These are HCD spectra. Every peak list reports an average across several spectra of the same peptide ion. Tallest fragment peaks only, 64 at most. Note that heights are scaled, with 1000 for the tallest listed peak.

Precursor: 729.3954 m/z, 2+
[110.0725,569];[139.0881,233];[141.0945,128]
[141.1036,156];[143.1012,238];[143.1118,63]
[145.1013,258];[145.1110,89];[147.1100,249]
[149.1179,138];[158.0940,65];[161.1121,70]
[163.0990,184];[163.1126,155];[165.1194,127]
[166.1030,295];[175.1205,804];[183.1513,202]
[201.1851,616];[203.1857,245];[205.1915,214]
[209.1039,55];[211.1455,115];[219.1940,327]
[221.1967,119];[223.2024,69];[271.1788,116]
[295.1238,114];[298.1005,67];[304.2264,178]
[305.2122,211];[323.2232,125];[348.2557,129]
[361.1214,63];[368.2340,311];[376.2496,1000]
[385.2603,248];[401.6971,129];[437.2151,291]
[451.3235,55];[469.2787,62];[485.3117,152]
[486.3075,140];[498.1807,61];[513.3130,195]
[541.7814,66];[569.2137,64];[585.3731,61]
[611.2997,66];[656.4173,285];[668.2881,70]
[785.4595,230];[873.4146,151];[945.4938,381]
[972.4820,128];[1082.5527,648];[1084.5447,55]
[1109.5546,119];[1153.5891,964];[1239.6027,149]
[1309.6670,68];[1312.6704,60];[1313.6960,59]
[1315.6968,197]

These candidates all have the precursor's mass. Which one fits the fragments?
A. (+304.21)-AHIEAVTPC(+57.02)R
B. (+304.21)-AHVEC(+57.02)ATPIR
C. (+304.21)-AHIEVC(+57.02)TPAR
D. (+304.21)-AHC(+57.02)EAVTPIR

Choice D ((+304.21)-AHC(+57.02)EAVTPIR). b and y ions matched: 6 for A, 9 for B, 6 for C and 14 for D.

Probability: 99%
Peak assignments:
110.0725	immonium H
158.0940	y1-NH3
175.1205	y1
183.1513	PI-CO internal
211.1455	PI internal
271.1788	y2-NH3
298.1005	HC(+57.02) internal
305.2122	tag ion
348.2557	a1
361.1214	C(+57.02)EA internal
368.2340	y3-NH3
376.2496	b1
385.2603	y3
437.2151	b5²⁺
469.2787	y4-NH3
485.3117	a2
486.3075	y4
498.1807	HC(+57.02)EA internal
513.3130	b2
541.7814	y9²⁺
585.3731	y5
656.4173	y6
785.4595	y7
873.4146	b5
945.4938	y8
972.4820	b6
1082.5527	y9